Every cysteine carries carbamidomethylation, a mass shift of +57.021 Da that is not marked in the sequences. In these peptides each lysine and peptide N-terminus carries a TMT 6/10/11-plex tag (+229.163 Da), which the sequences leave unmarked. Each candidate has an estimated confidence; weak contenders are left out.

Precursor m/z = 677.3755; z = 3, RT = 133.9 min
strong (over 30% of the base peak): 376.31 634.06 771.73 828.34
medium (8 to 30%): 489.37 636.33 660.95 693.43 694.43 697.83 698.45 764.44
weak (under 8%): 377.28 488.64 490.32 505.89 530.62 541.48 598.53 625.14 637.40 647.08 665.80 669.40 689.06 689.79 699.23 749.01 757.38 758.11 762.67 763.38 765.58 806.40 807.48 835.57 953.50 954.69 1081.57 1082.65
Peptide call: GQDYLFGANAAGFLK - 99%
Modifications: only the fixed ones
Formula: C89[13C]8H146N20[15N]2O25
Matched intensity: 88%
Labelled peaks:
634.06: b10++
771.73: b13++
828.34: b14++
376.31: y1
489.37: y2
693.43: y4
697.83: b12++
764.44: y5
636.33: y3
694.43: y4 M+1
490.32: y2 M+1
377.28: y1 M+1
541.48: b8++
765.58: y5 M+1
598.53: b9++
806.40: b5
505.89: b7++
953.50: b6
637.40: y3 M+1
1081.57: b8
807.48: b5 M+1
835.57: y6

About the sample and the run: The sample is from Paratrimastix pyriformis. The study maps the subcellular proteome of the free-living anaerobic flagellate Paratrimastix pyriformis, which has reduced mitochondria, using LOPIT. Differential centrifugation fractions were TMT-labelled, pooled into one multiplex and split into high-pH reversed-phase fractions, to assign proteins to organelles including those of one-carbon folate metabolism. Conditions of this sample: material: cells; tmt channels: differential centrifugation subcellular fractions (LOPIT). Protein cleavage by trypsin. Spectra were acquired by CID fragmentation; the instrument was Orbitrap Fusion. Fragments were measured at unit resolution, so match them within 0.5 m/z.